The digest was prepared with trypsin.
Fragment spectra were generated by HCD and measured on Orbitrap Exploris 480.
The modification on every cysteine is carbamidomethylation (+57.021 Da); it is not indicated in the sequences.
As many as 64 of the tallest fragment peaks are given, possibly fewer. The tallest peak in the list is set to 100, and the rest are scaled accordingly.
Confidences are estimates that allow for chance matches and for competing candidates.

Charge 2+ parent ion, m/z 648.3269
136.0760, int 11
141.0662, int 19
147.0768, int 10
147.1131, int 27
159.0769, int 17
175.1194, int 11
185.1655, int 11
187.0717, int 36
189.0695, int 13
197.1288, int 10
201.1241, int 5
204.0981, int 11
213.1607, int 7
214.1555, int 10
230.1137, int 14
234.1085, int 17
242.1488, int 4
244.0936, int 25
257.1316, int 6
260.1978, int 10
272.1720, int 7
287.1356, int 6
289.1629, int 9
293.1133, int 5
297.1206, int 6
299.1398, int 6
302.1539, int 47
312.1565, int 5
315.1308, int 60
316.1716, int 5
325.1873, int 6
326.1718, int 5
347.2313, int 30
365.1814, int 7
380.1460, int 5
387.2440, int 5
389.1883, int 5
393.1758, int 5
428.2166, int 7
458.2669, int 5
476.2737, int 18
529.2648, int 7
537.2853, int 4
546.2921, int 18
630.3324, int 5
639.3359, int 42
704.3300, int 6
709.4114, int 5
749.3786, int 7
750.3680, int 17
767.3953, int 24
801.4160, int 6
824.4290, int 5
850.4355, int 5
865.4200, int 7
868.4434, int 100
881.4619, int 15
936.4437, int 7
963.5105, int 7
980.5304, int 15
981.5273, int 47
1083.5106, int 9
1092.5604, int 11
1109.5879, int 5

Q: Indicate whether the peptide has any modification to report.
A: No, none to report.

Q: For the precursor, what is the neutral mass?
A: Taking the proton mass 1.00728 off the m/z and then multiplying by 2 gives 1294.639 Da.

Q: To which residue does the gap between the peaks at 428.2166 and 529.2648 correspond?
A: Gap of 101.0482 observed, consistent with residue mass 101.0477 for threonine (T).

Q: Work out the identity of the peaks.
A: {"Imm-Y": 136.0760, "y1": 147.1131, "a2": 159.0769, "b2": 187.0717, "internal SL": 201.1241, "internal QL-CO": 214.1555, "internal TQ": 230.1137, "internal QL": 242.1488, "internal DQ": 244.0936, "y2": 260.1978, "a3": 287.1356, "internal YE": 293.1133, "b3-H2O": 297.1206, "b3": 315.1308, "y3": 347.2313, "internal YES": 380.1460, "internal TQY": 393.1758, "b4": 428.2166, "y4-H2O": 458.2669, "y4": 476.2737, "b5": 529.2648, "y9-H2O^2+": 546.2921, "y5": 639.3359, "y6-H2O": 749.3786, "y6-NH3": 750.3680, "y6": 767.3953, "y7-H2O": 850.4355, "y7": 868.4434, "y8-H2O": 963.5105, "y8": 981.5273, "y9-NH3": 1092.5604, "y9": 1109.5879}

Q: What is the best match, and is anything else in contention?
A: {"ADQLTQYESLK": "confident, 99%"}

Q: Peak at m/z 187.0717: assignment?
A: m/z 187.0717 is b2: the first 2 residues (AD), charge 1+.

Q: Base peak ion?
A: Assignment for m/z 868.4434: y7, i.e. the last 7 residues (TQYESLK), charge 1+.

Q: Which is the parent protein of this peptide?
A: Microtubule-actin cross-linking factor 1 (A0A8R2R6I4), residues 6046 to 6056; it is shared, with other genes numbering 28.